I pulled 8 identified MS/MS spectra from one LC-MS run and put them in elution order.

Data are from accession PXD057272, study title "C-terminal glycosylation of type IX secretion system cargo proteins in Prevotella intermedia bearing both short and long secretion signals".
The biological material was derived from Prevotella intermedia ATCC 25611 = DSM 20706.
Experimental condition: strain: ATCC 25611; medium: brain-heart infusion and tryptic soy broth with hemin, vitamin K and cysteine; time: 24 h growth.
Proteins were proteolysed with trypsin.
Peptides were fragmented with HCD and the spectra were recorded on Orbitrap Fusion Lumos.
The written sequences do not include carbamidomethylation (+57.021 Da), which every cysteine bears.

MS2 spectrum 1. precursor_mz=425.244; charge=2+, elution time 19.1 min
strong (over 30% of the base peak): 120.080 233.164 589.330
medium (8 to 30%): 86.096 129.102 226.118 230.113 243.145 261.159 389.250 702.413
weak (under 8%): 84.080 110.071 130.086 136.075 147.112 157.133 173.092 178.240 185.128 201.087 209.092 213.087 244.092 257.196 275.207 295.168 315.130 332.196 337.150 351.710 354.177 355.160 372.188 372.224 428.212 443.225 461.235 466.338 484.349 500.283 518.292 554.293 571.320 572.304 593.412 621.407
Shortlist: {"FLAENKK": "high, 99%"}
Elemental formula: C39H64N10O11
Share of listed intensity explained: 89%
Peak annotations: 120.080 imm(F); 589.330 y5; 233.164 a2; 86.096 imm(L/I); 702.413 y6; 129.102 y1-H2O; 243.145 int NK; 261.159 b2; 389.250 y3; 518.292 y4; 275.207 y2; 84.080 imm(K-NH3); 201.087 int AE; 147.112 y1; 315.130 int AEN; 572.304 y5-NH3; 351.710 y6^2; 372.224 y3-NH3; 500.283 y4-H2O; 571.320 y5-H2O; 443.225 b4-H2O; 461.235 b4; 185.128 int LA; 173.092 int AE-CO; 130.086 y1-NH3; 295.168 y5^2; 257.196 y2-H2O; 372.188 int ENK; 157.133 int LA-CO; 428.212 int LAEN; 332.196 b3; 354.177 int ENK-H2O; 244.092 int EN

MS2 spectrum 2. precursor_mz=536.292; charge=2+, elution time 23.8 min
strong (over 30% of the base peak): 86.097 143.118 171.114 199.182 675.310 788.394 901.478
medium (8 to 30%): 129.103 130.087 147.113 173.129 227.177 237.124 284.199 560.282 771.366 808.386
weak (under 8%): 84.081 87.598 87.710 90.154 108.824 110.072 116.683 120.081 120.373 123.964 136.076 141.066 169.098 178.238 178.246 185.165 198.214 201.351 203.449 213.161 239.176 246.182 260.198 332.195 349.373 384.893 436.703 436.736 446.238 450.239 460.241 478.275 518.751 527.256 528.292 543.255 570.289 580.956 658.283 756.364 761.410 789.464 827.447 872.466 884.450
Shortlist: {"AVIIDNNGQK": "high, 99%"}
Elemental formula: C45H78N14O16
Share of listed intensity explained: 79%
Peak annotations: 788.394 y7; 675.310 y6; 143.118 a2; 86.097 imm(L/I); 171.114 b2; 901.478 y8; 199.182 int II-CO; 284.199 b3; 129.103 y1-H2O; 560.282 y5; 147.113 y1; 771.366 y7-NH3; 130.087 y1-NH3; 227.177 int II; 884.450 y8-NH3; 332.195 y3; 446.238 y4; 185.165 int VI-CO; 658.283 y6-NH3; 84.081 imm(K-NH3); 543.255 y5-NH3; 213.161 int VI

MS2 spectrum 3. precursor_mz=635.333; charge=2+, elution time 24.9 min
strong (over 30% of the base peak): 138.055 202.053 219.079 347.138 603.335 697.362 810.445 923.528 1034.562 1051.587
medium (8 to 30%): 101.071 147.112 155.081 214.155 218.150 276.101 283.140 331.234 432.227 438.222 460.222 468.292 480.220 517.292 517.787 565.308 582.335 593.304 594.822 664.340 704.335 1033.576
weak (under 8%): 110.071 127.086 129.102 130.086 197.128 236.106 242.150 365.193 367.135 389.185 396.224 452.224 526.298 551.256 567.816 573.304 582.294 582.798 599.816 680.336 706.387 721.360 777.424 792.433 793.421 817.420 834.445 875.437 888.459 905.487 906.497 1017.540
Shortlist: {"AM(+15.99)QIIDNHLAK": "high, 99%"}
Elemental formula: C54H92N16O17S
Share of listed intensity explained: 76%
Peak annotations: 810.445 y7; 347.138 b3; 219.079 b2; 923.528 y8; 1051.587 y9; 697.362 y6; 1034.562 y9-NH3; 603.335 precursor-CH4SO^2; 582.335 y5; 460.222 b4; 517.787 y9-NH3^2; 218.150 y2; 517.292 y9-H2O^2; 283.140 b3-CH4SO; 155.081 b2-CH4SO; 432.227 a4; 480.220 int IDNH; 468.292 y4; 101.071 imm(Q); 214.155 int QI-CO; 331.234 y3; 1033.576 y9-H2O; 147.112 y1; 565.308 y5-NH3; 276.101 int M(+15.99)Q; 599.816 y10^2; 906.497 y8-NH3; 389.185 int M(+15.99)QI; 793.421 y7-NH3; 567.816 y10-CH4SO^2; 242.150 int QI; 680.336 y6-NH3; 367.135 int DNH; 129.102 y1-H2O; 526.298 y9^2; 396.224 b4-CH4SO; 792.433 y7-H2O; 110.071 imm(H); 130.086 y1-NH3; 573.304 b5; 365.193 int NHL; 875.437 b8-CH4SO

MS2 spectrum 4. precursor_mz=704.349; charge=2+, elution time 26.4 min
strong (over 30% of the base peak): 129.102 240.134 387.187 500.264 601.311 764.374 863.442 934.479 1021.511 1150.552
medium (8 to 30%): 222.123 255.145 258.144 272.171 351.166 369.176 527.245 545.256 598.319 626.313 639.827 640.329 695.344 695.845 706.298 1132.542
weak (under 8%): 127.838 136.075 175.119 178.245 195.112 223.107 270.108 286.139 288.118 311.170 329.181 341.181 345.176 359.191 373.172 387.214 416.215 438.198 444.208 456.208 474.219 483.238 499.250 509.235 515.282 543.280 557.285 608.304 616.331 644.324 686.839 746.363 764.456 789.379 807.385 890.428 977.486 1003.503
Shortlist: {"EKESAVYTPMPR": "high, 99%"}
Elemental formula: C61H98N16O20S
Share of listed intensity explained: 81%
Peak annotations: 764.374 y6; 1021.511 y9; 1150.552 y10; 240.134 b2-H2O; 863.442 y7; 500.264 y4; 934.479 y8; 601.311 y5; 387.187 b3; 369.176 b3-H2O; 695.845 precursor-H2O^2 M+1; 258.144 b2; 255.145 y2-NH3; 695.344 precursor-H2O^2; 272.171 y2; 640.329 y11^2 M+1; 527.245 b5-H2O; 639.827 y11^2; 1132.542 y10-H2O; 545.256 b5; 626.313 b6-H2O; 644.324 b6; 456.208 b4-H2O; 483.238 y4-NH3; 270.108 int ESA-H2O; 474.219 b4; 1003.503 y9-H2O; 789.379 b7-H2O; 288.118 int ESA; 746.363 y6-H2O; 616.331 a6; 416.215 int KESA; 890.428 b8-H2O; 807.385 b7; 345.176 int KES; 175.119 y1; 359.191 a3; 136.075 imm(Y)

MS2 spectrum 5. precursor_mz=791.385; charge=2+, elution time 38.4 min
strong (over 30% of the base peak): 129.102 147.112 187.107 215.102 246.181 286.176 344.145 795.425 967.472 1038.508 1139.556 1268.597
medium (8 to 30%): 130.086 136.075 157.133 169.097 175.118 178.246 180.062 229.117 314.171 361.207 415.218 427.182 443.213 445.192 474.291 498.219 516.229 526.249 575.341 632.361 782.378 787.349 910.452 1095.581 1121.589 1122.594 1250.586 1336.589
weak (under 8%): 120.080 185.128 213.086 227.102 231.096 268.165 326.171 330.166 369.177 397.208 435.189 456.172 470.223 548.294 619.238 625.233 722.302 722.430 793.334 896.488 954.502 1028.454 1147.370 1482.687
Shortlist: {"VDVETAGDYGTIDVK": "high, 99%"}
Elemental formula: C68H108N16O27
Share of listed intensity explained: 77%
Peak annotations: 967.472 y9; 1139.556 y11; 215.102 b2; 1038.508 y10; 1268.597 y12; 286.176 a3; 187.107 a2; 795.425 y7; 246.181 y2; 147.112 y1; 344.145 int DVE; 129.102 y1-H2O; 361.207 y3; 1250.586 y12-H2O; 632.361 y6; 136.075 imm(Y); 314.171 b3; 910.452 y8; 229.117 int VE; 443.213 b4; 782.378 precursor-H2O^2; 445.192 int DVET; 474.291 y4; 1336.589 b13; 130.086 y1-NH3; 575.341 y5; 787.349 b8; 526.249 b5-H2O; 415.218 a4; 231.096 int ET; 1482.687 y14; 330.166 int VET; 213.086 int ET-H2O

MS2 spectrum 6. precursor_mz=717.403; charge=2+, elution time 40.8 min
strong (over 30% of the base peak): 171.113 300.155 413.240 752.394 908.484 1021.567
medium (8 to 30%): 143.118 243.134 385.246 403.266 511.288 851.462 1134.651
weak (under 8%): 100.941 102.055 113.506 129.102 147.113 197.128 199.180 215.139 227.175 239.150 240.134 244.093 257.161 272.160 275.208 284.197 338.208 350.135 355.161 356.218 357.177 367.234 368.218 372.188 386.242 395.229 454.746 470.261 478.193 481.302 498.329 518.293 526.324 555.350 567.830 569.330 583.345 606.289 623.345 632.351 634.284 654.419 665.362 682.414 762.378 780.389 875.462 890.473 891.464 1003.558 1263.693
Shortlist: {"GLEIIGVSFDQKK": "high, 99%"}
Elemental formula: C65H108N16O20
Share of listed intensity explained: 93%
Peak annotations: 908.484 y8; 300.155 b3; 1021.567 y9; 171.113 b2; 413.240 b4; 752.394 y6; 143.118 a2; 851.462 y7; 385.246 a4; 1134.651 y10; 403.266 y3; 243.134 int LE; 511.288 y9^2; 665.362 y5; 215.139 int LE-CO; 518.293 y4; 632.351 y11^2; 567.830 y10^2; 386.242 y3-NH3; 275.208 y2; 498.329 a5; 526.324 b5; 1263.693 y11; 199.180 int II-CO; 395.229 b4-H2O; 890.473 y8-H2O; 454.746 y8^2; 129.102 y1-H2O; 102.055 imm(E); 623.345 y11-H2O^2; 147.113 y1; 478.193 int SFDQ; 284.197 int IIG; 891.464 y8-NH3; 583.345 b6; 272.160 a3; 1003.558 y9-H2O; 227.175 int II; 356.218 int LEI; 682.414 b7; 257.161 int QK; 350.135 int SFD; 244.093 int DQ; 555.350 a6; 372.188 int DQK; 654.419 a7; 338.208 int LEI-H2O

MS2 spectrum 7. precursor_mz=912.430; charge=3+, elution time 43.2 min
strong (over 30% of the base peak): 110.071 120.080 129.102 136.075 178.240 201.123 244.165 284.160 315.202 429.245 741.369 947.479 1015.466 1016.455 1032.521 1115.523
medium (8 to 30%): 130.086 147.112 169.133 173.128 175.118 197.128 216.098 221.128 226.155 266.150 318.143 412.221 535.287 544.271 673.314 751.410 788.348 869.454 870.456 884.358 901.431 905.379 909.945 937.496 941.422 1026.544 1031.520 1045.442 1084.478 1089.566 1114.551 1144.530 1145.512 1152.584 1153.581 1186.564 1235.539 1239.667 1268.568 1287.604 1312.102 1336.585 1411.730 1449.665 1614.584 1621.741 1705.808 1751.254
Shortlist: {"ISTFDSGSTHAMTLTAVDLDENGQPK": "fairly high, 90%"}
Elemental formula: C115H183N31O44S
Share of listed intensity explained: 33%
Peak annotations: 244.165 y2; 120.080 imm(F); 201.123 b2; 129.102 y1-H2O; 284.160 b3-H2O; 429.245 y4; 110.071 imm(H); 1015.466 y9; 130.086 y1-NH3; 226.155 y2-H2O; 147.112 y1; 1235.539 b12; 1449.665 b14; 1621.741 b16; 1336.585 b13; 173.128 a2; 412.221 y4-NH3; 1145.512 b22-NH3^2

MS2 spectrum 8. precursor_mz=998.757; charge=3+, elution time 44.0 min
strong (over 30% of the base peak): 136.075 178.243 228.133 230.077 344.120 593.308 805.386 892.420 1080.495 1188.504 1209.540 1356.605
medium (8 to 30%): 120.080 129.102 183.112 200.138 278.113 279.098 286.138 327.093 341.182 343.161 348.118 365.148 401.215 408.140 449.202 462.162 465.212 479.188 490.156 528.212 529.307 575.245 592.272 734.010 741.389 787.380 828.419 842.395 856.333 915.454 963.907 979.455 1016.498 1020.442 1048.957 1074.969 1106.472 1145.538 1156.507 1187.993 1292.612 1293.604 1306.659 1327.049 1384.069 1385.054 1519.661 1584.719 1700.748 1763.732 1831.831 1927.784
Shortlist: {"INDGGYYDGLYDEYFETSSPDKGM(+15.99)NK": "high, 99%"}
Elemental formula: C131H184N30O49S
Share of listed intensity explained: 71%
Peak annotations: 136.075 imm(Y); 805.386 y7; 1080.495 y10; 230.077 int ND; 1356.605 y12; 344.120 int NDGG; 892.420 y8; 1188.504 y20^2 M+1; 593.308 y5; 1209.540 y11; 228.133 b2; 465.212 y4; 979.455 y9; 741.389 y7-CH4SO; 963.907 y16^2; 915.454 y9-CH4SO; 1145.538 y11-CH4SO; 449.202 int YDGL; 1187.993 y20^2; 343.161 b3; 1106.472 y19^2; 1016.498 y10-CH4SO; 120.080 imm(F); 129.102 y1-H2O; 1763.732 y15; 279.098 int YD; 341.182 int PDK; 408.140 int YDE; 1048.957 y18^2; 529.307 y5-CH4SO; 1519.661 y13; 1292.612 y12-CH4SO; 286.138 int DGL; 1020.442 y17^2; 1584.719 y14-CH4SO; 787.380 y7-H2O; 1384.069 y24^2; 401.215 y4-CH4SO; 828.419 y8-CH4SO; 200.138 a2; 278.113 int GGY